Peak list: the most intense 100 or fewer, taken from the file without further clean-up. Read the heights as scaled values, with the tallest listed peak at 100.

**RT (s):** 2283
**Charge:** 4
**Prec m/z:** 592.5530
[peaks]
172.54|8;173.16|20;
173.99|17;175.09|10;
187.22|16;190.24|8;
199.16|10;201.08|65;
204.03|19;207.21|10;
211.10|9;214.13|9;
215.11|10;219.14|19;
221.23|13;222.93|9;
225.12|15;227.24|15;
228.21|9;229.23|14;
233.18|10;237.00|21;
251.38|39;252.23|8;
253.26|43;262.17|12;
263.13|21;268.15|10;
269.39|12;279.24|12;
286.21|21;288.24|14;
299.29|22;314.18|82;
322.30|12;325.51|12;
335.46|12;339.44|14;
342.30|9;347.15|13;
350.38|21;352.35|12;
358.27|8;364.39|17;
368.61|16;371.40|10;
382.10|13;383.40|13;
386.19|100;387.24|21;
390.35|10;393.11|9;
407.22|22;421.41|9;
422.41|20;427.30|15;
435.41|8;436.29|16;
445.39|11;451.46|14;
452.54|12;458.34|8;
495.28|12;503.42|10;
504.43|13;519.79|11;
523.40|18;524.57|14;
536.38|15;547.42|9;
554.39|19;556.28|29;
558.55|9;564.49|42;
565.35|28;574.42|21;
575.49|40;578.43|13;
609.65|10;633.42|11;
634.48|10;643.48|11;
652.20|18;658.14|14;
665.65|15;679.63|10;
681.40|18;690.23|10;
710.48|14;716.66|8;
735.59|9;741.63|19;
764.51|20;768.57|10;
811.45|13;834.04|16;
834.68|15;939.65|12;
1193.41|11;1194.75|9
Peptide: AELLHSLSPEDHVVVM(+15.99)AHPNR
Reliability: 0.99
Modifications: oxidation on M16; Formula: C102H163N31O32S; Calculated mass: 2366.1801 Da; Precursor error: +1.2 ppm; Backbone bonds with an ion: 9 of 20; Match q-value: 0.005; Protein match: Actin-like protein 9 (Actl9, Q8CG27); Residues: 355-375; Protein's organism: Mus musculus; Residues the ladder does not order: A1-E2, S6-P9, E10-H12, V14-A17, P19-R21
Fragment annotation:
386.19 → y3
314.18 → b3
201.08 → b2
564.49 → b5
286.21 → a3
387.24 → y3 M+1
173.16 → a2
764.51 → b7 or b14^2+
523.40 → y4
427.30 → b4
665.65 → b12^2+
710.48 → y12^2+
939.65 → y8
633.42 → b6-H2O

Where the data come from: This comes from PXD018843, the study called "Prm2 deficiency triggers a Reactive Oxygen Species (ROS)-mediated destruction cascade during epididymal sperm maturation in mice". The sample material stems from Mus musculus. Protease used: trypsin. Tandem mass spectra were obtained on LTQ Orbitrap Elite by means of CID fragmentation. Fragment tolerance: 0.5 m/z.